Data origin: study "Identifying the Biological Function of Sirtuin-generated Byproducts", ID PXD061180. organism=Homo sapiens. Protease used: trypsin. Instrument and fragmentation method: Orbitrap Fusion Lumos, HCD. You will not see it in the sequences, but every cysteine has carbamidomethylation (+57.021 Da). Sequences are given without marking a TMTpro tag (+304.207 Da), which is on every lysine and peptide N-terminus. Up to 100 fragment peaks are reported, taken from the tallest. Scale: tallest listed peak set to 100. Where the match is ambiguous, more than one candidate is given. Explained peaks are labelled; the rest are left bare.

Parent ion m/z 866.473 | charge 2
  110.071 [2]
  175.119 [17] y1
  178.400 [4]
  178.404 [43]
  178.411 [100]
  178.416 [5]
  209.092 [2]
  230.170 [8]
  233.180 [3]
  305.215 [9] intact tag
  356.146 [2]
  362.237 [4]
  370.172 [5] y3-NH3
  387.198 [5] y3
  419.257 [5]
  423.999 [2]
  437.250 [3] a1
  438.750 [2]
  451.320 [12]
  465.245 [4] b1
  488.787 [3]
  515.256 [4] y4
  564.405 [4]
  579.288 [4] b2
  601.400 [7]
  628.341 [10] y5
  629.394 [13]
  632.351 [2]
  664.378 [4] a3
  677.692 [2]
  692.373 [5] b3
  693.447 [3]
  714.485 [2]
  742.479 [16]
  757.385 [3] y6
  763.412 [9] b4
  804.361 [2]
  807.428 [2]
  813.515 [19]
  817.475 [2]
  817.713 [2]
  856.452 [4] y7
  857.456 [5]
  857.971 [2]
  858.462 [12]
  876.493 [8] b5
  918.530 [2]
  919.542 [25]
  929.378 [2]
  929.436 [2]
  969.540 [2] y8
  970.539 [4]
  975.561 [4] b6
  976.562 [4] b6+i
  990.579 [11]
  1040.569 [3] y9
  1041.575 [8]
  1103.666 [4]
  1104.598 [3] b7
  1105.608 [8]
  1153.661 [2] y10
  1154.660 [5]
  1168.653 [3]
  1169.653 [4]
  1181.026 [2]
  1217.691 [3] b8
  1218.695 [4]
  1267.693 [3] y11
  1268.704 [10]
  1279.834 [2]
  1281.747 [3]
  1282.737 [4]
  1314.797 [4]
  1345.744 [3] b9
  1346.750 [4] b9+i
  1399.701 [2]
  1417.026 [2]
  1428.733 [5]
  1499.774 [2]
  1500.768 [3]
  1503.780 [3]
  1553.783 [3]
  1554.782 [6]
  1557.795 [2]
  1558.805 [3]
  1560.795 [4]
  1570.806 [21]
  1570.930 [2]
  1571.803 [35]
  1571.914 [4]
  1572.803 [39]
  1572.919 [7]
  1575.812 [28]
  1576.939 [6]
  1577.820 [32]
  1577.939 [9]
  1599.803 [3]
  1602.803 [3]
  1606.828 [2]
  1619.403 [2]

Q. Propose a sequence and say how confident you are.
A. CNLALVELQPDR (99%)

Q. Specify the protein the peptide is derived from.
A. Kunitz-type protease inhibitor 1 (SPINT1, O43278), residues 97 to 108.

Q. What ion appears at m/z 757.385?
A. m/z 757.385 is identified as y6, representing the last 6 residues (ELQPDR), charge 1+.

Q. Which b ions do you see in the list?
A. b1, b2, b3, b4, b5, b6, b7, b8 and b9.